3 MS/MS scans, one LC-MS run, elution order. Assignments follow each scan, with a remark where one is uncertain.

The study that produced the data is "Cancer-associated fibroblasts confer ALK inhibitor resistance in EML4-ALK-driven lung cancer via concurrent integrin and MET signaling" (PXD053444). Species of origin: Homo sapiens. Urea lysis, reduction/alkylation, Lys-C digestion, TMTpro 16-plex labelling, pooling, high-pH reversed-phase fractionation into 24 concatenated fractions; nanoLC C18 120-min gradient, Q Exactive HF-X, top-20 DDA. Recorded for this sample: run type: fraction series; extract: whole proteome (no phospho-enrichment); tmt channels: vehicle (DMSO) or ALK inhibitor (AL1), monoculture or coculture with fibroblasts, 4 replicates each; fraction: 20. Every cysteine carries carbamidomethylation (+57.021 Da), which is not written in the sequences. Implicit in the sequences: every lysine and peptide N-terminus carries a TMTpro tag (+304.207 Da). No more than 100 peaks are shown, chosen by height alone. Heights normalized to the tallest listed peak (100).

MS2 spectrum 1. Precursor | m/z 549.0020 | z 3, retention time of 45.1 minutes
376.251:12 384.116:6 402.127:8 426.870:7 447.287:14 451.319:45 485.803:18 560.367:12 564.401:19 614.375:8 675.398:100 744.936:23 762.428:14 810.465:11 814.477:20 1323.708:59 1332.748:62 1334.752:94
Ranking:
1. AAIDSYRIK: almost certain, 98%
Matched intensity: 44%
Annotated peaks: 376.251 b1, 447.287 b2, 451.319 y1, 485.803 y5²⁺, 560.367 b3, 564.401 y2, 675.398 b4, 762.428 b5

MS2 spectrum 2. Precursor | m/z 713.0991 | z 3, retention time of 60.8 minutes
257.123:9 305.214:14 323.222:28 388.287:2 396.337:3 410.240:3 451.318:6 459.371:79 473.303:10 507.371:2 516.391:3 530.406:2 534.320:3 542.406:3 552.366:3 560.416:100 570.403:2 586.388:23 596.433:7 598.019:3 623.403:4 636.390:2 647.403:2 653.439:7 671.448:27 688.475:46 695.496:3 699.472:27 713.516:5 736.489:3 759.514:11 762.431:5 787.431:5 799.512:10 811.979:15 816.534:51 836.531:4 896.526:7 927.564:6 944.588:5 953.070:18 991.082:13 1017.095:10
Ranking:
1. TQLDEARGLLLATK: highly likely, 90%
Matched intensity: 7%
Annotated peaks: 305.214 tag ion, 451.318 y1, 534.320 b2, 552.366 y2, 623.403 y3, 647.403 b3, 736.489 y4, 762.431 b4

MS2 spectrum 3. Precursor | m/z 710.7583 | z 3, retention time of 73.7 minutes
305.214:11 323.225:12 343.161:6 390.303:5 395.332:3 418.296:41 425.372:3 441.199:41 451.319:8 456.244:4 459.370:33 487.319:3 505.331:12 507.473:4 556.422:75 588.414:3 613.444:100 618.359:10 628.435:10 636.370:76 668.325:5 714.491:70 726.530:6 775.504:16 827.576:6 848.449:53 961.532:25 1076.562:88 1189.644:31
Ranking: unknown